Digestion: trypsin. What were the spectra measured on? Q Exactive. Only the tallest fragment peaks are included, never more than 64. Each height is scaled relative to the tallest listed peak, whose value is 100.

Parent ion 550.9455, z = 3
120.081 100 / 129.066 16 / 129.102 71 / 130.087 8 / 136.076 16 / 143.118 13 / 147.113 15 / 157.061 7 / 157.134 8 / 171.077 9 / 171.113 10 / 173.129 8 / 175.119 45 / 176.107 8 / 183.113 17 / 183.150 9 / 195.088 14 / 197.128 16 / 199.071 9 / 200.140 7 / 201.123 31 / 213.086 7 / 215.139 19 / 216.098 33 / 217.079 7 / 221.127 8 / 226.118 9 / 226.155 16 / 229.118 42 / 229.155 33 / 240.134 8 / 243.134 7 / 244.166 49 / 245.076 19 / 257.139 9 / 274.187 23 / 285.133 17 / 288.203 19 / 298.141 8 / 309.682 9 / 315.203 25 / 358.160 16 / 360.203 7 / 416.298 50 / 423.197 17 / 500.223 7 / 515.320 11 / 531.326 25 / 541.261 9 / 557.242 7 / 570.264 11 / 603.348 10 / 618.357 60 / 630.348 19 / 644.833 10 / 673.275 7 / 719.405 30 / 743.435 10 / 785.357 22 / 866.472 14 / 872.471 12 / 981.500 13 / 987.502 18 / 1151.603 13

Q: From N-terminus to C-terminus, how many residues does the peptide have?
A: The peptide has 14 residues.

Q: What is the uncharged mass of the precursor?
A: Subtract 1.00728 from the m/z and multiply the result by 3: 1649.815 Da.

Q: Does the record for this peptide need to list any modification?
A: No modifications to list.

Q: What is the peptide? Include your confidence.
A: TNFHGLDFTSDKLR
Confidence: high, 99%
Close rivals: none

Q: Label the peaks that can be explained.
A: 120.081 Imm-F, 618.357 y(5), 416.298 y(3), 175.119 y(1), 216.098 b(2), 719.405 y(6), 531.326 y(4), 785.357 b(7), 288.203 y(2), 423.197 int. HGLD, 866.472 y(7), 1151.603 y(10), 981.500 y(8), 644.833 y(11) 2+, 309.682 y(5) 2+, 199.071 b(2)-NH3, 200.140 y(3)-NH3 2+, 557.242 b(5), 500.223 b(4), 360.203 y(6) 2+